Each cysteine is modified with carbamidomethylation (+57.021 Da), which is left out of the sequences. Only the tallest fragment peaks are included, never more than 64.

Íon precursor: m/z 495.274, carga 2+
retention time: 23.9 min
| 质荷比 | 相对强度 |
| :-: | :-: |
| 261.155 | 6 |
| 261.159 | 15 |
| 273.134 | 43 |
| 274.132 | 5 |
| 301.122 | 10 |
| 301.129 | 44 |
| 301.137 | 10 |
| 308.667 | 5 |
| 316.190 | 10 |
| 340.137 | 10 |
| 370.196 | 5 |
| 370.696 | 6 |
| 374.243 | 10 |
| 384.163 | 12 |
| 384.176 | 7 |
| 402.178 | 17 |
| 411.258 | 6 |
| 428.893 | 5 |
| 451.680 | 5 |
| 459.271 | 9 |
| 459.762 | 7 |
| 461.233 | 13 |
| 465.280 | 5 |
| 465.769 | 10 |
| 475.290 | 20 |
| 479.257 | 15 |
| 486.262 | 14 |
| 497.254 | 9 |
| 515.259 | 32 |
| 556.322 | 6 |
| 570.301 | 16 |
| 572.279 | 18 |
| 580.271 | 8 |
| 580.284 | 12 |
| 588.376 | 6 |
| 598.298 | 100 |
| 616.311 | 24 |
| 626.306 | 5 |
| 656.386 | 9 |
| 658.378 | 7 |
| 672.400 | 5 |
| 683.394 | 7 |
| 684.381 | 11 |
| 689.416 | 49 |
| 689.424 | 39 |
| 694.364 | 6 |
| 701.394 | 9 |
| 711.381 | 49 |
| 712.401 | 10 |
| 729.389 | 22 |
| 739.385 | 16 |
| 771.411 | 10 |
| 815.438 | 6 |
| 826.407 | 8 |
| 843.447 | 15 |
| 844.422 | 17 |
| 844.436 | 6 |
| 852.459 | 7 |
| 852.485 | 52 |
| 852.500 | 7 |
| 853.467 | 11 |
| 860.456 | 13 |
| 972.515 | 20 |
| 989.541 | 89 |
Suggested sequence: HYTLTINK (confidence 99%)
Modifications: none
Molecular formula: C45H72N12O13
Monoisotopic mass: 988.5342 Da
Matched intensity: 61%
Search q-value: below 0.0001
Precursor neutral mass: 988.533 Da
Peaks accounted for: y(2)+ (261.155), a(2)+ (273.134), b(2)+ (301.129), y(3)+ (374.243), b(3)-H2O+ (384.163), b(3)+ (402.178), y(4)+ (475.290), precursor-H2O++ (486.262), b(4)-H2O+ (497.254), b(4)+ (515.259), y(5)+ (588.376), b(5)-H2O+ (598.298), b(5)+ (616.311), y(6)-NH3+ (672.400), y(6)+ (689.416), a(6)+ (701.394), b(6)-H2O+ (711.381), b(6)+ (729.389), a(7)+ (815.438), b(7)-NH3+ (826.407), b(7)+ (843.447), y(7)+ (852.485), precursor+ (989.541)

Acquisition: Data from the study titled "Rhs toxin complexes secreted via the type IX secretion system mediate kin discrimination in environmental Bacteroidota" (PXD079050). The sample was sourced from Chryseobacterium nematophagum. Conditions of this sample: material: culture supernatant (secreted proteins); time: overnight culture; extract: TCA precipitation. The enzyme used for digestion was trypsin. The instrument in this experiment was timsTOF HT.